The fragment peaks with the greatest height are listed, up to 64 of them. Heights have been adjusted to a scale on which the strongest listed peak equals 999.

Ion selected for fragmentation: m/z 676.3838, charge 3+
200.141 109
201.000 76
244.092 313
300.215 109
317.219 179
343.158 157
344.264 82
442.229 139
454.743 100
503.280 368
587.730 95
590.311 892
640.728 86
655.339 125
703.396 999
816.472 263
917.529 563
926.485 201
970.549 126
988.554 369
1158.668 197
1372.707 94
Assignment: VVDGAVNLTGIATLLSGEGLK
Certainty: 0.99
Other possibilities: none
Mods: none | Share of listed intensity explained: 87% | Residues the ladder does not order: V1-A5, V6-N7, L8-T9, G17-E18, G19-K21
Marked peaks: 244.092 is DGA internal, 317.219 is y(3), 343.158 is VDGA internal, 442.229 is b(5), 503.280 is y(5), 590.311 is y(6), 655.339 is b(7), 703.396 is y(7), 816.472 is y(8), 917.529 is y(9), 926.485 is b(10), 970.549 is y(10)-H2O, 988.554 is y(10), 1158.668 is y(12)

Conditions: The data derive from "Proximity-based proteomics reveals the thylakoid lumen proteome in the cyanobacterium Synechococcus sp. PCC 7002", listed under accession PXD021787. Species in the dataset: Synechococcus sp. and Picosynechococcus sp. PCC 7002. Conditions of this sample: strain: PCC 7002; material: cells; medium: A+ medium, 37 °C, continuous light; treatment: biotin-phenol 2.5 mM 30 min then H2O2 10 mM 1 min (APEX2 labelling); extract: streptavidin enrichment of biotinylated proteins, on-bead trypsin digest. The enzyme used for digestion was trypsin. Instrument = Q Exactive HF-X. Peaks come from MaxQuant's processed lists, in which most multiply charged fragments are given as 1+.